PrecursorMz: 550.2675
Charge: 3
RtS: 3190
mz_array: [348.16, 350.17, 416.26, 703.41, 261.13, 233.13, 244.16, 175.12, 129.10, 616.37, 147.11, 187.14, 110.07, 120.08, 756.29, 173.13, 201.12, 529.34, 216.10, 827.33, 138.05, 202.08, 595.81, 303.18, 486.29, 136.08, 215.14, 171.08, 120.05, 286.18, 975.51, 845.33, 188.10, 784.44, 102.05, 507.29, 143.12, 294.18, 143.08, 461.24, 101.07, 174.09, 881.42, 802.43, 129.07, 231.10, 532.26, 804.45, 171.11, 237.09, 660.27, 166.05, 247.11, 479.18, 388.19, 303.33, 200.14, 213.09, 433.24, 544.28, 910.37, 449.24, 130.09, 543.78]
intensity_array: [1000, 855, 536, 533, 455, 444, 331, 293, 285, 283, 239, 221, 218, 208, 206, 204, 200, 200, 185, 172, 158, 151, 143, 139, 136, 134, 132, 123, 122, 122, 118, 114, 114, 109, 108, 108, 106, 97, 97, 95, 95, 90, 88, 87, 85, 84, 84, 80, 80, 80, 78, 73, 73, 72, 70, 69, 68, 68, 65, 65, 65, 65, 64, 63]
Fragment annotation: 175.12: y1; 303.18: y2; 416.26: y3; 529.34: y4; 616.37: y5; 703.41: y6; 804.45: y7; 845.33: b7; 479.18: b4-H2O; 756.29: b6-H2O; 827.33: b7-H2O; 102.05: a1; 231.10: a2; 101.07: imm(Q); 110.07: imm(H); 136.08: imm(Y)
Putative peptide: EETHYNATSSIIQR (very high)
PTMs: none
Elemental formula: C69H109N21O26
Precursor mass error: -2.8 ppm
Share of listed intensity explained: 29%
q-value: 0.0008
Neutral mass: 1647.781 Da
Residues the ladder does not order: E1-A7

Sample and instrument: The digest was prepared with trypsin. Fragment ions were generated by HCD.